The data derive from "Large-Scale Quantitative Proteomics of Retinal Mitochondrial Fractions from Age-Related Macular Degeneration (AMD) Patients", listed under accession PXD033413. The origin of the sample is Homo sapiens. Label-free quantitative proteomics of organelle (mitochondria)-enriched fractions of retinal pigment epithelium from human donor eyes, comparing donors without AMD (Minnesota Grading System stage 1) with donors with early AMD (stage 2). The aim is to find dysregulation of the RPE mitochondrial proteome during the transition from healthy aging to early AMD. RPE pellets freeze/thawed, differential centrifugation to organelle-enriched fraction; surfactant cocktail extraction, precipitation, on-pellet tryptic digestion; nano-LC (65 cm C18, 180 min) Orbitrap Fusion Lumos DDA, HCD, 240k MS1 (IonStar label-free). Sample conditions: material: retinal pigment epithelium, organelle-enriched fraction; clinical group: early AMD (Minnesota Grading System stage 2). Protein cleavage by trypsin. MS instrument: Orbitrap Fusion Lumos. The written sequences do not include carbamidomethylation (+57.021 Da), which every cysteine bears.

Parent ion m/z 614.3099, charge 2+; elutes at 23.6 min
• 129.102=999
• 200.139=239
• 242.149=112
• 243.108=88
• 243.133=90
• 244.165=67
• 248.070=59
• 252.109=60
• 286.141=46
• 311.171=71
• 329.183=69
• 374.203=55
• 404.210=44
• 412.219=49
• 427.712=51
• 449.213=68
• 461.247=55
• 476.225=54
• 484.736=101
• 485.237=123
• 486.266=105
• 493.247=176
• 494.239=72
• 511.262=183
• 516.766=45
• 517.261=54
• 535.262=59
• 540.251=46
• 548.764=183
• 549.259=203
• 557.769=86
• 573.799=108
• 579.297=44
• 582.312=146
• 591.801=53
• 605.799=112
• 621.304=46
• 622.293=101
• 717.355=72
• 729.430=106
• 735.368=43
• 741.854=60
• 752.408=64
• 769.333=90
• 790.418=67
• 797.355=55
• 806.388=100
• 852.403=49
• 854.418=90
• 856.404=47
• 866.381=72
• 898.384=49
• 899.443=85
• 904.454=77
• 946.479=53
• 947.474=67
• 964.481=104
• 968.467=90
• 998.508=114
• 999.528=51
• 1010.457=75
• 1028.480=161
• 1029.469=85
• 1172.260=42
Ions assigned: 374.203 = y3, 511.262 = y4, 752.408 = y6, 899.443 = y7, 1028.480 = y8, 200.139 = b2, 329.183 = b3, 476.225 = b4, 717.355 = b6, 854.418 = b7, 427.712 = b7^2, 968.467 = b8, 484.736 = b8^2, 548.764 = b9^2, 242.149 = y2-18, 243.133 = y2-17, 494.239 = y4-17, 622.293 = y5-17, 735.368 = y6-17, 964.481 = y8-64, 1010.457 = y8-18, 311.171 = b3-18, 412.219 = b4-64, 790.418 = b7-64, 540.251 = b9-17^2, 582.312 = prec-64^2, 605.799 = prec-17^2, 485.237 = b8^2 iso1
Interpretation: AKEM[Oxidation]LQHNQL [0.99]
Chemical formula: C51H86N16O17S
Share of listed intensity explained: 43%
Species: Homo sapiens
Order not shown by the fragments: A1-K2, L5-Q6